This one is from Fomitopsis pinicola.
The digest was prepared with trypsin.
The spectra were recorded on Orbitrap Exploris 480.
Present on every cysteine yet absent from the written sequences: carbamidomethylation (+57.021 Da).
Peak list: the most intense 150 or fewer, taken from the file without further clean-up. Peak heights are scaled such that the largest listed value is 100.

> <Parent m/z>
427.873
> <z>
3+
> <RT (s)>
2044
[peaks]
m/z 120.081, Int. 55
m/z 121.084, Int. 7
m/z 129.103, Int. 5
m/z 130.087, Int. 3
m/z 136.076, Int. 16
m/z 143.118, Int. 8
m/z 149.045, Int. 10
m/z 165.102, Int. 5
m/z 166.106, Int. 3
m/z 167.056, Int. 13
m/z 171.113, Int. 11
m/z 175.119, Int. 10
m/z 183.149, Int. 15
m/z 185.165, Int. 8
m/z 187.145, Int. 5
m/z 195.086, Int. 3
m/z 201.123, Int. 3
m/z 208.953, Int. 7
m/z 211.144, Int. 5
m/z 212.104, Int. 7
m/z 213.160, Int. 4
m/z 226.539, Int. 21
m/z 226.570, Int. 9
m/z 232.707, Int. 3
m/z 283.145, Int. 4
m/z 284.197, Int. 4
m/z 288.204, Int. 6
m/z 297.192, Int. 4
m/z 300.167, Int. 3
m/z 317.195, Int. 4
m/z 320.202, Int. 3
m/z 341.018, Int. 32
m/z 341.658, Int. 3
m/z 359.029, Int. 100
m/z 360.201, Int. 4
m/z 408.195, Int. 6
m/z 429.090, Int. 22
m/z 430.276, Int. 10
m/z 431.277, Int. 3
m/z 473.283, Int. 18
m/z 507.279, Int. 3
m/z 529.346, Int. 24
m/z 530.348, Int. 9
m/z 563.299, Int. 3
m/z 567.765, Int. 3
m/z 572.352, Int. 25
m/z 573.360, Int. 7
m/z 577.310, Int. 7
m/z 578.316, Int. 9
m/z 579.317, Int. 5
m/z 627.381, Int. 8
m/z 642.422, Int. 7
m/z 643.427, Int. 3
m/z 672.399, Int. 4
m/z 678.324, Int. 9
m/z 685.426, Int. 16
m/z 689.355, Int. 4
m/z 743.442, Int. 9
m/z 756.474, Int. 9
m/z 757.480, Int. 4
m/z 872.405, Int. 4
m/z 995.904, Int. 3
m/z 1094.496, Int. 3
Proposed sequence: FYVGHDGSMIR [near certain, 99%]
Intensity explained: 19%
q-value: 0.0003
Precursor neutral mass: 1280.597 Da
Order not shown by the fragments: Y2-V3, G7-M9
Marked peaks: 175.119: y1, 288.204: y2, 563.299: y5, 678.324: y6, 408.195: y7^2, 872.405: y8, 567.765: y10^2, 283.145: a2, 120.081: immonium F, 136.076: immonium Y, 121.084: immonium F isotope